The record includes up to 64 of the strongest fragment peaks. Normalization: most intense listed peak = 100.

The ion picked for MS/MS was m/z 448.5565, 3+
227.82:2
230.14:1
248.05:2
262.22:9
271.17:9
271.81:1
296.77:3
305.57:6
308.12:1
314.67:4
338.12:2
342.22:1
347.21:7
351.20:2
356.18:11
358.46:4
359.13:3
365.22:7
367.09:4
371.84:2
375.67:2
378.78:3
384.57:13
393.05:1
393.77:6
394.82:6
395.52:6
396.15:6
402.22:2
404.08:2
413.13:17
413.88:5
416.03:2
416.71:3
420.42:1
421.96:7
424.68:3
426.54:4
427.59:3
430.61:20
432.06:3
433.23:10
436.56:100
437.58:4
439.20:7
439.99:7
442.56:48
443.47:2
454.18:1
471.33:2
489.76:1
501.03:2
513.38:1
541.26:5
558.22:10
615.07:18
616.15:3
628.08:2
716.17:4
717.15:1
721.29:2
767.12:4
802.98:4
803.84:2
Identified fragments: y3 = 501.03, y4 = 558.22, y5 = 615.07, y6 = 716.17, b1 = 367.09, b3 = 541.26, b3 2+ = 271.17, b4 = 628.08, b5 2+ = 365.22, y8-H2O 2+ = 436.56, b3-H2O 2+ = 262.22, b5-H2O 2+ = 356.18, b6-H2O 2+ = 384.57, b7-H2O 2+ = 413.13, prec-H2O 3+ = 442.56, y5 isotope = 616.15, y6 isotope = 717.15
Proposed sequence: (tmt)-HSSSTGGYYR - 99%
Molecular formula: C55[13C]4H87N16[15N]O19; Cleavages seen: 6 of 9; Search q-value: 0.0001; Taxon: Mus musculus; Measured neutral mass: 1342.648 Da; Residues the ladder does not order: Y8-R10

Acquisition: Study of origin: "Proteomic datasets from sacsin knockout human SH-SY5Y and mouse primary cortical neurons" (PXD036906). The material is from Mus musculus. The digest was prepared with trypsin. For these spectra the fragmentation method was CID. Expect fragment mass errors of up to 0.5 m/z.